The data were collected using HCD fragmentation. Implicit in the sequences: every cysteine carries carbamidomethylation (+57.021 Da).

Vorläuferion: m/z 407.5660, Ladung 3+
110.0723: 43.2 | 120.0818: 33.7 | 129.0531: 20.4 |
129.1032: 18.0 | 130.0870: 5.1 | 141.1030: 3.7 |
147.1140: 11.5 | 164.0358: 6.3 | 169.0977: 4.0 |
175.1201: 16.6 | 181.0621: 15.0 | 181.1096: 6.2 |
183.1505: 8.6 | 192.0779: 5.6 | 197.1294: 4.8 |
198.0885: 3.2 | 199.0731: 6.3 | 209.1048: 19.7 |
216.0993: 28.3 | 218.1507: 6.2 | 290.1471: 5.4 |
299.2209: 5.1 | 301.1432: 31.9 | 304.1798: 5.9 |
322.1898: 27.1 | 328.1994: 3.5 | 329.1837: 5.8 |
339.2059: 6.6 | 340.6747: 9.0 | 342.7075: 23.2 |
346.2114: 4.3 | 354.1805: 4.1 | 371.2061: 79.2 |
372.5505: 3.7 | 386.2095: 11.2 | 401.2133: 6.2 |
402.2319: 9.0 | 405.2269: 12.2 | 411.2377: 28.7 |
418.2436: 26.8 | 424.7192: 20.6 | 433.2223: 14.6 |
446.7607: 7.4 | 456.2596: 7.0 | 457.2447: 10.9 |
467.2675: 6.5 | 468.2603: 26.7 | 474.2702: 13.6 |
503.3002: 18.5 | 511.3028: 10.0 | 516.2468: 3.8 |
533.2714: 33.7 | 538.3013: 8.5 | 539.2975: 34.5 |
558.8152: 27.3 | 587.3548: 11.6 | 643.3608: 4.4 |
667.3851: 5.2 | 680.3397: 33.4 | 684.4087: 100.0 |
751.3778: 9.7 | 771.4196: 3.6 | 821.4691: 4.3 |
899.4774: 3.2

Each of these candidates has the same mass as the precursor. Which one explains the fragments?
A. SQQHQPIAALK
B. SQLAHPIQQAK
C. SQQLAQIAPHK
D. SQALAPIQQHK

Candidate B.

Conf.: confident, 99%
Annotation:
110.0723,immonium H
129.1032,y1-H2O
130.0870,y1-NH3
147.1140,y1
198.0885,b2-H2O
199.0731,b2-NH3
216.0993,b2
218.1507,y2
322.1898,internal LAH
328.1994,y3-H2O
329.1837,b3
339.2059,internal PIQ
342.7075,y6++
346.2114,y3
411.2377,y7++
446.7607,y8++
456.2596,y4-H2O
457.2447,y4-NH3
467.2675,internal PIQQ
474.2702,y4
503.3002,y9++
538.3013,internal PIQQA
558.8152,y10-NH3++
587.3548,y5
667.3851,y6-NH3
684.4087,y6
821.4691,y7